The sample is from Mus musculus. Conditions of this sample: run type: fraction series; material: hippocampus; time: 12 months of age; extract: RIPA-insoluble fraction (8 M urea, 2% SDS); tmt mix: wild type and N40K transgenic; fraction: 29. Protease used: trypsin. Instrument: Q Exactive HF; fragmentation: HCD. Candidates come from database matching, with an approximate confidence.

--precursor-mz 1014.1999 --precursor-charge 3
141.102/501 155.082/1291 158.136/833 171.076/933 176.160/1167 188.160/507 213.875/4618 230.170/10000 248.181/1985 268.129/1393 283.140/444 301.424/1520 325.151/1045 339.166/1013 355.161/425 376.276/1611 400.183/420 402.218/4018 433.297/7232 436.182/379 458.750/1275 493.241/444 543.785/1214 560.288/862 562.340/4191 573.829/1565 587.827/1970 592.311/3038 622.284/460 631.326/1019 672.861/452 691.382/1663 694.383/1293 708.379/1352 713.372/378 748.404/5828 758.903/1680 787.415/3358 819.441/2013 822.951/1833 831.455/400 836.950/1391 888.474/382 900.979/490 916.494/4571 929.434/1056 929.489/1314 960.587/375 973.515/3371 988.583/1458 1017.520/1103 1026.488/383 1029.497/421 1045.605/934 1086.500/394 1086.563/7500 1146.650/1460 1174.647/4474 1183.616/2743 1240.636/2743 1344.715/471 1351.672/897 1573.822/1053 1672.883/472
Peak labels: 376.276 y1, 433.297 y2, 562.340 y3, 691.382 y4, 748.404 y5, 819.441 y6, 916.494 y7, 458.750 y7++, 973.515 y8, 1086.563 y9, 543.785 y9++, 1183.616 y10, 592.311 y10++, 1240.636 y11, 402.218 b2, 560.288 b4, 631.326 b5, 988.583 b6, 1045.605 b7, 1174.647 b8, 587.827 b8++, 1344.715 b10, 672.861 b10++, 708.379 b11++, 758.903 b12++, 1573.822 b13, 787.415 b13++, 1672.883 b14, 836.950 b14++, 900.979 b15++, 929.489 b16++, 1351.672 y12-NH3, 960.587 a6, 1146.650 a8, 155.082 internal-GP, 171.076 internal-P(+15.99)G, 268.129 internal-GPP(+15.99), 283.140 internal-QGP, 325.151 internal-GPP(+15.99)G, 339.166 internal-P(+15.99)GPA, 355.161 internal-PAGE, 400.183 internal-P(+15.99)GATG, 493.241 internal-PP(+15.99)GPAG, 230.170 cleaved tag
Call: (+229.16)-GDTGAK(+229.16)GEP(+15.99)GATGVQGPP(+15.99)GPAGEEGK(+229.16) (fair, 75%)
Observed mass: 3039.578 Da